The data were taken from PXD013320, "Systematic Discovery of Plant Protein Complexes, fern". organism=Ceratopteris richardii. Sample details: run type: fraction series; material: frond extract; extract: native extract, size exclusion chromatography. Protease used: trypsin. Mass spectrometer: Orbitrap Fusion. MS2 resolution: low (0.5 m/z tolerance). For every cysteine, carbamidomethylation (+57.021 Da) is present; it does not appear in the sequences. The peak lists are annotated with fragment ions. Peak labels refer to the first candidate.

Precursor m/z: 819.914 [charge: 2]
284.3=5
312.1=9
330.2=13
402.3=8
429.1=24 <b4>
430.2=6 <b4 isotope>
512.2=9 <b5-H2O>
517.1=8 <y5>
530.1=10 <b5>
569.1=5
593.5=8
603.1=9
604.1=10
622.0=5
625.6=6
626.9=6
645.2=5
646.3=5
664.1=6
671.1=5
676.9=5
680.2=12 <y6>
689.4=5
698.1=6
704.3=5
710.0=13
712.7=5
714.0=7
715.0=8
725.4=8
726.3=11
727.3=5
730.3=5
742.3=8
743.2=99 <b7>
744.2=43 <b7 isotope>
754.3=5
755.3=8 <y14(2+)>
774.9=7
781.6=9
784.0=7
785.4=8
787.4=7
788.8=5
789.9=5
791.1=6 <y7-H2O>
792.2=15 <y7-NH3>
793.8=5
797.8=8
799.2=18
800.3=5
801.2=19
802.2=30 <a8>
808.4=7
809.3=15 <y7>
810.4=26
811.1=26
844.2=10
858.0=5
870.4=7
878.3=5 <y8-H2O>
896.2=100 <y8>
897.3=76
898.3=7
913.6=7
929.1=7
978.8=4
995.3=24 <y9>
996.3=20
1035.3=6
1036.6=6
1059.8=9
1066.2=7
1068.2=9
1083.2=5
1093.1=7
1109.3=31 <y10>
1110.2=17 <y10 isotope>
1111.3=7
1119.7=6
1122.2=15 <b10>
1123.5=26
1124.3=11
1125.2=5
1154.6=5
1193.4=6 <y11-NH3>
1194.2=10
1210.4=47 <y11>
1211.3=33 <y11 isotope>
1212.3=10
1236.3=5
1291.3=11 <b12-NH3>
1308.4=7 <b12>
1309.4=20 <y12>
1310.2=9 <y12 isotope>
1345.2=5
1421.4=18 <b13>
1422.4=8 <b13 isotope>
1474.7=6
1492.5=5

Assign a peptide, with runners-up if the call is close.
(+42.01)-SSIVTNVSEYDALAK (confidence 99%)

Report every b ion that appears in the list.
b4, b5, b7, b10, b12 and b13.

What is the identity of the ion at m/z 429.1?
At m/z 429.1 the ion is b4, which denotes the first 4 residues (SSIV), charge 1+.